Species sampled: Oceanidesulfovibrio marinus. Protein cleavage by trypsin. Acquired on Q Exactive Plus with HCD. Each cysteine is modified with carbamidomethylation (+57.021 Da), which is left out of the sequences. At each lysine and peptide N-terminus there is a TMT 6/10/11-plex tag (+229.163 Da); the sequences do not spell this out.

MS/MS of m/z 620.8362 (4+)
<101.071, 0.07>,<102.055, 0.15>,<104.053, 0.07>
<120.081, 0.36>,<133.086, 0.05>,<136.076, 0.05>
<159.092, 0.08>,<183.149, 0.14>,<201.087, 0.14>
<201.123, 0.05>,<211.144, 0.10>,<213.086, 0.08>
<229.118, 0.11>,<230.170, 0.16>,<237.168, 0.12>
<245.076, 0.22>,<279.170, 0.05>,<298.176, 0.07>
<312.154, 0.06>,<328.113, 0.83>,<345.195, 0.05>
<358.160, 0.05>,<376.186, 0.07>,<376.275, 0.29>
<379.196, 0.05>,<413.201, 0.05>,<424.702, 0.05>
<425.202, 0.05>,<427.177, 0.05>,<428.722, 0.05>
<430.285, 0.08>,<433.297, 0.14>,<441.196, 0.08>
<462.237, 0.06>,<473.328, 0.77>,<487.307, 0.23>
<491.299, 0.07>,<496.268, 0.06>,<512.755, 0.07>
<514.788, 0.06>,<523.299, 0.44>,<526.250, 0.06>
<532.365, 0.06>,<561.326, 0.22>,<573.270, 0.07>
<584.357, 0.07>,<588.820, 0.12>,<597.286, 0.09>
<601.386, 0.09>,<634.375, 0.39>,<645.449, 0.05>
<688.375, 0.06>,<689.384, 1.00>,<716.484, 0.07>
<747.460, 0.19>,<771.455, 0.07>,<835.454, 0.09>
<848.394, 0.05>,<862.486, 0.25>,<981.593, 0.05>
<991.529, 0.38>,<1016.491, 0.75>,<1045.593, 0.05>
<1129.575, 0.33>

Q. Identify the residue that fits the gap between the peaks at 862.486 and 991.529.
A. The difference is 129.043, which corresponds to glutamate (E), residue mass 129.043.

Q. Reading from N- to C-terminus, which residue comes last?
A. Lysine, written K.

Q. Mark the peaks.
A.
| m/z | ion |
|---|---|
| 376.275 | y1+ |
| 473.328 | y2+ |
| 237.168 | y2++ |
| 601.386 | y3+ |
| 835.454 | y5+ |
| 1045.593 | y7+ |
| 523.299 | y7++ |
| 588.820 | y8++ |
| 487.307 | b3+ |
| 634.375 | b4+ |
| 747.460 | b5+ |
| 862.486 | b6+ |
| 991.529 | b7+ |
| 584.357 | y3-NH3+ |
| 771.455 | y5-CH4SO+ |
| 981.593 | y7-CH4SO+ |
| 491.299 | y7-CH4SO++ |
| 514.788 | y7-NH3++ |
| 298.176 | int. PLS |
| 358.160 | int. LDE |
| 376.186 | int. FLD |
| 573.270 | int. PLSM(ox)Q |
| 101.071 | Imm-Q |
| 102.055 | Imm-E |
| 104.053 | Imm-M |
| 120.081 | Imm-F |
| 230.170 | cleaved tag |

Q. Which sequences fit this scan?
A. GTVFLDEIAEMPLSM(ox)QPK
Certainty: 0.99